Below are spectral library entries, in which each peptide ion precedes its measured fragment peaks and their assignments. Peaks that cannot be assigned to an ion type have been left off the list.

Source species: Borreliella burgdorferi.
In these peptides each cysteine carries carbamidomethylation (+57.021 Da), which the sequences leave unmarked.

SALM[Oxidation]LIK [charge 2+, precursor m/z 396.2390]
84.081 15 imm(K-NH3)
86.097 55 imm(L/I)
129.103 19 y1-H2O
130.087 20 y1-NH3
131.082 100 a2
147.113 28 y1
157.134 8 internal-AL-CO
159.077 25 b2
185.129 3 internal-AL
233.132 4 internal-LM[Oxidation]-CO
260.198 15 y2
261.127 25 internal-LM[Oxidation]
272.161 6 b3
285.205 3 y5-CH4SO++
317.205 3 y5++
332.165 5 internal-ALM[Oxidation]
373.282 13 y3
374.212 24 internal-LM[Oxidation]L
419.197 5 b4
445.249 3 internal-ALM[Oxidation]L
456.319 14 y4-CH4SO
468.284 2 b5-CH4SO
487.297 2 internal-LM[Oxidation]LI
520.318 19 y4
569.404 31 y5-CH4SO
633.402 26 y5
640.441 8 y6-CH4SO
704.439 6 y6
Probability correct: 0.99